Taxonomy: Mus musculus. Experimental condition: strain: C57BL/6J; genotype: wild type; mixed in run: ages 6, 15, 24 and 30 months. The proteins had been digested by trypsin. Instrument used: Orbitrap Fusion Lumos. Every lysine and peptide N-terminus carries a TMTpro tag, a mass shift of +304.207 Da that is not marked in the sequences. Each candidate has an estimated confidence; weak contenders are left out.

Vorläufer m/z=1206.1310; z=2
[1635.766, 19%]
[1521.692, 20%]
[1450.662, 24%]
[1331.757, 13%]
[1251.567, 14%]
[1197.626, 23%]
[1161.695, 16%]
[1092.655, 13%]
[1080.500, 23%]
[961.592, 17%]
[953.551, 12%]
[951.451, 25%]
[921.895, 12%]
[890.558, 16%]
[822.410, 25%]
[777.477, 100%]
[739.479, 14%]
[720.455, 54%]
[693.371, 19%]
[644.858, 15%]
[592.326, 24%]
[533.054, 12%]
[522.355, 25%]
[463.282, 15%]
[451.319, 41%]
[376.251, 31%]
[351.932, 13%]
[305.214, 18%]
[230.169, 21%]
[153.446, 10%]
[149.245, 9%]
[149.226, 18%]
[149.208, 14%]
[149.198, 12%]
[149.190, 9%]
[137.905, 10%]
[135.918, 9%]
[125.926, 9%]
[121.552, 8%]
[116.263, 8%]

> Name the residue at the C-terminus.
K = lysine.

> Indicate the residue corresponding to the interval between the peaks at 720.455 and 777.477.
The gap is 57.022, which matches glycine (G), residue mass 57.021.

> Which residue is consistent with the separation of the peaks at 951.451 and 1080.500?
The two peaks differ by 129.049; this matches glutamate (E), residue mass 129.043.

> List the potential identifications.
ASETEEEGNAQALGPTAK (near certain, 99%)

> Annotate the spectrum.
305.214 (whole tag), 376.251 (b1), 451.319 (y1), 463.282 (b2), 522.355 (y2), 592.326 (b3), 693.371 (b4), 720.455 (y4), 777.477 (y5), 822.410 (b5), 890.558 (y6), 951.451 (b6), 961.592 (y7), 1080.500 (b7), 1197.626 (prec-NH3^2+), 1251.567 (b9), 1331.757 (y11), 1450.662 (b11), 1521.692 (b12)